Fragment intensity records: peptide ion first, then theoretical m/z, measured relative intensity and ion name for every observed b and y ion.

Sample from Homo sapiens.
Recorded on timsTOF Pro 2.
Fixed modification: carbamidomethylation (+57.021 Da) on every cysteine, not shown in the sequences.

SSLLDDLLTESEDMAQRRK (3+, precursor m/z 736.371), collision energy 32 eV
288.155, 568 "b(3)";
401.239, 391 "b(4)";
459.315, 203 "y(3)";
517.264, 78 "y(8) 2+";
560.780, 209 "y(9) 2+";
625.301, 266 "y(10) 2+";
631.293, 249 "b(6)";
675.825, 417 "y(11) 2+";
732.367, 617 "y(12) 2+";
744.377, 229 "b(7)";
788.909, 365 "y(13) 2+";
789.451, 185 "y(6)";
846.423, 443 "y(14) 2+";
857.461, 272 "b(8)";
903.936, 495 "y(15) 2+";
952.949, 278 "b(17) 2+";
960.478, 999 "y(16) 2+";
1017.020, 258 "y(17) 2+"

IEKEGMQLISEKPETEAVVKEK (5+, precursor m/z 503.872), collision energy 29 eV
243.134, 312 "b(2)";
337.216, 543 "y(6) 2+";
371.229, 569 "b(3)";
404.250, 307 "y(3)";
408.700, 518 "b(7) 2+";
465.242, 625 "b(8) 2+";
500.271, 476 "b(4)";
503.319, 241 "y(4)";
557.293, 533 "b(5)";
565.300, 518 "b(10) 2+";
565.309, 522 "y(10) 2+";
602.387, 574 "y(5)";
629.356, 553 "y(11) 2+";
673.424, 845 "y(6)";
688.333, 220 "b(6)";
737.393, 999 "y(13) 2+";
793.935, 768 "y(14) 2+";
802.467, 333 "y(7)";
816.392, 338 "b(7)";
903.515, 481 "y(8)";
929.476, 563 "b(8)";
1032.557, 215 "y(9)";
1042.560, 251 "b(9)";
1129.592, 661 "b(10)";
1129.610, 149 "y(10)";
1386.747, 333 "y(12)"

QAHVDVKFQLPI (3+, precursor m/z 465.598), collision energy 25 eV
229.155, 440 "y(2)";
337.162, 527 "b(3)";
436.230, 679 "b(4)";
527.277, 999 "b(9) 2+";
551.257, 581 "b(5)";
583.819, 429 "b(10) 2+";
650.326, 543 "b(6)";
925.489, 255 "b(8)";
959.556, 461 "y(8)";
1058.625, 434 "y(9)"

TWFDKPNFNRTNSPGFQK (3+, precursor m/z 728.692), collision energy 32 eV
288.134, 848 "b(2)";
435.203, 741 "b(3)";
479.261, 772 "y(4)";
550.230, 711 "b(4)";
678.325, 620 "b(5)";
753.876, 946 "y(13) 2+";
817.924, 749 "y(14) 2+";
875.437, 954 "y(15) 2+";
881.918, 916 "b(15) 2+";
948.971, 984 "y(16) 2+";
955.453, 999 "b(16) 2+";
1019.482, 590 "b(17) 2+"

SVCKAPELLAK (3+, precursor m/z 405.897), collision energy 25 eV
218.150, 416 "y(2)";
331.234, 540 "y(3)";
444.318, 232 "y(4)";
475.233, 211 "b(4)";
515.292, 999 "y(9) 2+";
546.270, 670 "b(5)";
564.826, 642 "y(10) 2+";
573.361, 524 "y(5)";
670.413, 578 "y(6)";
741.451, 297 "y(7)";
772.366, 400 "b(7)";
869.545, 297 "y(8)";
885.450, 243 "b(8)"

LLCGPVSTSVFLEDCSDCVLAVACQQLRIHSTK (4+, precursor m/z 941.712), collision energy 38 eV
387.206, 606 "b(3)";
444.228, 381 "b(4)";
541.280, 352 "b(5)";
585.336, 260 "y(5)";
640.349, 785 "b(6)";
727.381, 618 "b(7)";
756.409, 733 "y(13) 2+";
812.951, 641 "y(14) 2+";
828.428, 179 "b(8)";
862.485, 277 "y(15) 2+";
915.460, 999 "b(9)";
942.501, 462 "y(16) 2+";
1000.014, 416 "y(17) 2+";
1014.529, 693 "b(10)";
1043.530, 618 "y(18) 2+";
1123.546, 762 "y(19) 2+";
1161.597, 381 "b(11)";
1181.059, 381 "y(20) 2+";
1245.580, 739 "y(21) 2+";
1274.681, 277 "b(12)";
1302.122, 768 "y(22) 2+";
1375.657, 554 "y(23) 2+"

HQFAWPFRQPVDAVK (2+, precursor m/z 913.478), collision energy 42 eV
266.125, 388 "b(2)";
413.193, 280 "b(3)";
484.230, 747 "b(4)";
670.310, 633 "b(5)";
912.526, 79 "y(8)";
914.431, 575 "b(7)";
1156.647, 410 "y(10)";
1198.590, 309 "b(9)";
1342.727, 999 "y(11)"

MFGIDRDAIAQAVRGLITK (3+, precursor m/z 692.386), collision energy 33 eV
336.138, 235 "b(3)";
361.245, 343 "y(3)";
453.711, 999 "b(8) 2+";
564.249, 470 "b(5)";
645.319, 536 "b(12) 2+";
687.451, 349 "y(6)";
694.853, 295 "b(13) 2+";
786.520, 391 "y(7)";
801.414, 415 "b(15) 2+";
835.377, 530 "b(7)";
857.956, 451 "b(16) 2+";
899.021, 855 "y(17) 2+";
906.414, 860 "b(8)";
914.499, 800 "b(17) 2+";
965.022, 421 "b(18) 2+";
972.555, 704 "y(18) 2+";
985.615, 361 "y(9)";
1388.699, 355 "b(13)"

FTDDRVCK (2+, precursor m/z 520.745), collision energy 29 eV
307.143, 351 "y(2)";
406.212, 384 "y(3)";
479.177, 919 "b(4)";
562.313, 324 "y(4)";
635.278, 648 "b(5)";
677.340, 337 "y(5)";
734.347, 410 "b(6)";
792.367, 933 "y(6)";
893.415, 999 "y(7)";
894.377, 655 "b(7)"

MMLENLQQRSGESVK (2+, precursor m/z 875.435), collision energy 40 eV
376.172, 999 "b(3)";
505.215, 496 "b(4)";
606.309, 843 "y(6)";
619.258, 333 "b(5)";
732.342, 274 "b(6)";
860.400, 326 "b(7)";
890.469, 400 "y(8)";
1018.528, 281 "y(9)";
1231.592, 296 "b(10)";
1245.655, 200 "y(11)";
1417.656, 444 "b(12)";
1504.688, 237 "b(13)";
1603.757, 385 "b(14)"

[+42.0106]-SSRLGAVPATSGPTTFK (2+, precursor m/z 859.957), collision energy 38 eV
294.181, 594 "y(2)";
593.329, 567 "y(5)";
614.326, 999 "b(6)";
650.351, 711 "y(6)";
713.394, 621 "b(7)";
810.447, 918 "b(8)";
881.484, 441 "b(9)";
1006.520, 306 "y(10)";
1069.564, 432 "b(11)";
1126.585, 423 "b(12)";
1425.733, 432 "b(15)";
1572.802, 612 "b(16)"

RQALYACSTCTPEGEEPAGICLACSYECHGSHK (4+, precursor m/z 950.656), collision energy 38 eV
352.198, 600 "b(6) 2+";
432.213, 582 "b(7) 2+";
469.288, 398 "b(4)";
526.253, 607 "b(9) 2+";
606.268, 362 "b(10) 2+";
632.352, 460 "b(5)";
656.792, 821 "b(11) 2+";
703.389, 552 "b(6)";
725.315, 392 "y(6)";
769.840, 582 "b(13) 2+";
798.351, 919 "b(14) 2+";
862.872, 435 "b(15) 2+";
863.419, 374 "b(7)";
927.393, 668 "b(16) 2+";
950.451, 711 "b(8)";
973.919, 454 "y(17) 2+";
1017.421, 411 "y(8)";
1038.440, 527 "y(18) 2+";
1051.499, 999 "b(9)";
1102.962, 582 "y(19) 2+";
1195.994, 331 "y(21) 2+";
1211.530, 251 "b(10)";
1244.520, 999 "y(22) 2+";
1312.577, 454 "b(11)";
1375.059, 276 "y(24) 2+"

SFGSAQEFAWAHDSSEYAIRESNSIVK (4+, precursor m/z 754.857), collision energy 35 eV
235.108, 999 "b(2)";
292.129, 521 "b(3)";
450.198, 380 "b(5)";
640.354, 717 "y(11) 2+";
704.875, 846 "y(12) 2+";
707.299, 643 "b(7)";
748.391, 631 "y(13) 2+";
791.907, 570 "y(14) 2+";
849.421, 895 "y(15) 2+";
854.368, 680 "b(8)";
917.950, 821 "y(16) 2+";
925.405, 411 "b(9)";
932.516, 619 "y(8)";
953.469, 870 "y(17) 2+";
986.411, 159 "b(18) 2+";
1046.508, 607 "y(18) 2+";
1082.027, 711 "y(19) 2+";
1155.561, 803 "y(20) 2+";
1220.082, 135 "y(21) 2+";
1284.112, 349 "y(22) 2+";
1319.580, 227 "b(12)"

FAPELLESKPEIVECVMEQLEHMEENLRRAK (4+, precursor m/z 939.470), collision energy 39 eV
445.208, 999 "b(4)";
558.292, 904 "b(5)";
671.376, 745 "b(6)";
763.399, 793 "y(12) 2+";
791.922, 634 "b(14) 2+";
800.419, 151 "b(7)";
871.937, 516 "b(15) 2+";
887.451, 555 "b(8)";
891.949, 721 "y(14) 2+";
1007.004, 817 "y(16) 2+";
1015.546, 270 "b(9)";
1015.564, 365 "y(8)";
1087.019, 452 "y(17) 2+";
1112.599, 214 "b(10)";
1151.541, 365 "y(18) 2+";
1241.641, 539 "b(11)";
1370.655, 785 "b(23) 2+";
1453.794, 87 "b(13)"